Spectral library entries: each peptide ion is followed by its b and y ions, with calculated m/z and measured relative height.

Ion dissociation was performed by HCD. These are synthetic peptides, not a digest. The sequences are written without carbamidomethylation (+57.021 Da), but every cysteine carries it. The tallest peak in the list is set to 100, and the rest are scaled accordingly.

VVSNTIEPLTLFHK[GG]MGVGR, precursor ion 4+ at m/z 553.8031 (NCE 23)
m/z=906.993, I=10 = y15++
m/z=898.468, I=3 = y7
m/z=856.469, I=13 = y14++
m/z=799.927, I=55 = y13++
m/z=743.393, I=9 = b7
m/z=735.406, I=100 = y12++
m/z=705.046, I=3 = y18+++
m/z=686.880, I=7 = y11++
m/z=672.023, I=21 = y17+++
m/z=643.012, I=2 = y16+++
m/z=630.338, I=31 = y10++
m/z=614.351, I=9 = b6
m/z=604.998, I=3 = y15+++
m/z=579.814, I=8 = y9++
m/z=533.621, I=3 = y13+++
m/z=523.272, I=7 = y8++
m/z=501.267, I=23 = b5
m/z=490.606, I=53 = y12+++
m/z=449.737, I=1 = y7++
m/z=420.561, I=2 = y10+++
m/z=388.230, I=3 = y4
m/z=199.144, I=22 = b2
m/z=175.119, I=1 = y1

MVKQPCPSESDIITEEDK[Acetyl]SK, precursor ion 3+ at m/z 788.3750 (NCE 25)
m/z=1619.765, I=1 = y14
m/z=1485.708, I=3 = b13
m/z=1435.680, I=1 = y12
m/z=1372.624, I=11 = b12
m/z=1306.637, I=7 = y11
m/z=1259.539, I=11 = b11
m/z=1219.605, I=7 = y10
m/z=1116.539, I=4 = y19++
m/z=1104.578, I=8 = y9
m/z=1067.004, I=24 = y18++
m/z=1057.480, I=4 = b9
m/z=1002.957, I=2 = y17++
m/z=991.494, I=51 = y8
m/z=938.928, I=11 = y16++
m/z=922.924, I=1 = b16++
m/z=890.401, I=1 = y15++
m/z=878.410, I=100 = y7
m/z=858.403, I=2 = b15++
m/z=810.386, I=17 = y14++
m/z=793.881, I=6 = b14++
m/z=777.362, I=30 = y6
m/z=744.353, I=16 = b6
m/z=743.357, I=17 = b13++
m/z=686.815, I=27 = b12++
m/z=648.320, I=18 = y5
m/z=630.273, I=28 = b11++
m/z=572.760, I=1 = b10++
m/z=552.793, I=2 = y9++
m/z=529.244, I=4 = b9++
m/z=519.277, I=9 = y4
m/z=496.251, I=9 = y8++
m/z=487.270, I=13 = b4
m/z=439.709, I=7 = y7++
m/z=404.250, I=5 = y3
m/z=359.211, I=2 = b3
m/z=234.145, I=4 = y2
m/z=231.116, I=10 = b2
m/z=147.113, I=2 = y1

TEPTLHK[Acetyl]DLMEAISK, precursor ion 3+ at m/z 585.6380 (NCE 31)
m/z=1213.625, I=7 = y10
m/z=1077.557, I=8 = b9
m/z=1076.566, I=13 = y9
m/z=906.460, I=13 = y8
m/z=791.433, I=6 = y7
m/z=762.908, I=100 = y13++
m/z=714.382, I=11 = y12++
m/z=678.349, I=12 = y6
m/z=663.858, I=15 = y11++
m/z=607.316, I=22 = y10++
m/z=547.309, I=11 = y5
m/z=418.266, I=10 = y4
m/z=347.229, I=9 = y3
m/z=234.145, I=32 = y2
m/z=231.098, I=42 = b2
m/z=147.113, I=8 = y1

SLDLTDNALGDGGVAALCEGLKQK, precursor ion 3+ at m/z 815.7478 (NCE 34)
m/z=1615.847, I=6 = y16
m/z=1502.763, I=21 = y15
m/z=1445.742, I=6 = y14
m/z=1330.715, I=13 = y13
m/z=1273.693, I=7 = y12
m/z=1216.672, I=6 = y11
m/z=1117.603, I=39 = y10
m/z=1065.547, I=2 = y21++
m/z=1046.566, I=27 = y9
m/z=1009.005, I=6 = y20++
m/z=1000.495, I=2 = b10
m/z=975.529, I=24 = y8
m/z=958.481, I=6 = y19++
m/z=900.967, I=4 = y18++
m/z=862.445, I=32 = y7
m/z=843.946, I=5 = y17++
m/z=830.389, I=6 = b8
m/z=808.427, I=16 = y16++
m/z=751.885, I=17 = y15++
m/z=723.375, I=4 = y14++
m/z=702.414, I=13 = y6
m/z=665.861, I=7 = y13++
m/z=645.309, I=3 = b6
m/z=637.350, I=2 = y12++
m/z=608.840, I=3 = y11++
m/z=573.372, I=20 = y5
m/z=559.305, I=4 = y10++
m/z=530.282, I=4 = b5
m/z=516.350, I=4 = y4
m/z=488.268, I=3 = y8++
m/z=431.726, I=2 = y7++
m/z=429.234, I=5 = b4
m/z=403.266, I=19 = y3
m/z=316.150, I=100 = b3
m/z=275.171, I=13 = y2
m/z=201.123, I=74 = b2
m/z=147.113, I=10 = y1

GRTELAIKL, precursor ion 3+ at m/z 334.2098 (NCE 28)
m/z=628.341, I=3 = b6
m/z=557.402, I=4 = y5
m/z=557.304, I=20 = b5
m/z=444.318, I=27 = y4
m/z=444.220, I=100 = b4
m/z=373.281, I=19 = y3
m/z=315.178, I=11 = b3
m/z=260.197, I=56 = y2
m/z=222.663, I=5 = y4++
m/z=222.614, I=2 = b4++
m/z=214.130, I=12 = b2
m/z=132.102, I=6 = y1

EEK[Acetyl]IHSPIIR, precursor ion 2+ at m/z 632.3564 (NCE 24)
m/z=1089.594, I=12 = b9
m/z=976.510, I=5 = b8
m/z=835.515, I=35 = y7
m/z=766.373, I=15 = b6
m/z=722.431, I=100 = y6
m/z=679.341, I=24 = b5
m/z=585.372, I=59 = y5
m/z=567.835, I=17 = y9++
m/z=542.282, I=11 = b4
m/z=503.314, I=51 = y8++
m/z=498.340, I=33 = y4
m/z=429.198, I=49 = b3
m/z=361.719, I=3 = y6++
m/z=288.203, I=2 = y2
m/z=259.092, I=3 = b2
m/z=175.119, I=14 = y1

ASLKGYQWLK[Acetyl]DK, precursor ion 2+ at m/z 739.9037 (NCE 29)
m/z=1332.695, I=5 = b11
m/z=1320.731, I=3 = y10
m/z=1217.668, I=6 = b10
m/z=1207.647, I=18 = y9
m/z=1079.552, I=100 = y8
m/z=1047.562, I=9 = b9
m/z=1022.531, I=19 = y7
m/z=934.478, I=8 = b8
m/z=859.467, I=14 = y6
m/z=748.399, I=11 = b7
m/z=731.409, I=71 = y5
m/z=704.385, I=14 = y11++
m/z=660.869, I=23 = y10++
m/z=620.340, I=9 = b6
m/z=604.327, I=50 = y9++
m/z=545.329, I=21 = y4
m/z=457.277, I=11 = b5
m/z=432.245, I=42 = y3
m/z=400.255, I=7 = b4
m/z=272.160, I=1 = b3
m/z=262.140, I=31 = y2
m/z=159.076, I=5 = b2
m/z=147.113, I=16 = y1

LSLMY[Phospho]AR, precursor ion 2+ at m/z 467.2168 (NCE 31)
m/z=820.342, I=87 = y6
m/z=733.310, I=80 = y5
m/z=620.226, I=100 = y4
m/z=489.186, I=42 = y3
m/z=367.159, I=10 = y5++
m/z=314.207, I=1 = b3
m/z=310.617, I=3 = y4++
m/z=246.156, I=5 = y2
m/z=201.123, I=23 = b2
m/z=175.119, I=11 = y1

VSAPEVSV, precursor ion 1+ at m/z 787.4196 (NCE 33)
m/z=601.319, I=12 = y6
m/z=583.309, I=10 = b6
m/z=530.282, I=100 = y5
m/z=484.240, I=36 = b5
m/z=355.198, I=5 = b4
m/z=304.187, I=15 = y3
m/z=258.145, I=5 = b3
m/z=205.118, I=9 = y2
m/z=187.108, I=13 = b2

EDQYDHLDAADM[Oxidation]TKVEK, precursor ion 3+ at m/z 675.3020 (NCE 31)
m/z=1273.497, I=12 = b11
m/z=1236.614, I=10 = y11
m/z=1158.470, I=12 = b10
m/z=1123.530, I=29 = y10
m/z=1016.396, I=24 = b8
m/z=1008.503, I=36 = y9
m/z=947.928, I=36 = y16++
m/z=939.397, I=24 = b16++
m/z=937.466, I=36 = y8
m/z=901.369, I=17 = b7
m/z=890.415, I=24 = y15++
m/z=874.875, I=14 = b15++
m/z=866.429, I=60 = y7
m/z=826.385, I=100 = y14++
m/z=825.341, I=5 = b14++
m/z=788.285, I=14 = b6
m/z=751.402, I=38 = y6
m/z=744.854, I=74 = y13++
m/z=687.340, I=52 = y12++
m/z=618.811, I=17 = y11++
m/z=604.366, I=52 = y5
m/z=562.269, I=17 = y10++
m/z=544.220, I=5 = b9++
m/z=504.755, I=38 = y9++
m/z=503.319, I=24 = y4
m/z=469.237, I=26 = y8++
m/z=433.718, I=45 = y7++
m/z=376.205, I=33 = y6++
m/z=375.224, I=38 = y3
m/z=373.135, I=26 = b3
m/z=276.155, I=36 = y2
m/z=245.077, I=21 = b2
m/z=147.113, I=62 = y1

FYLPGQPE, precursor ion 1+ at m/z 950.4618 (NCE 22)
m/z=803.409, I=3 = b7
m/z=706.356, I=77 = b6
m/z=640.330, I=19 = y6
m/z=527.246, I=100 = y5
m/z=424.223, I=3 = b3
m/z=311.139, I=2 = b2
m/z=245.113, I=5 = y2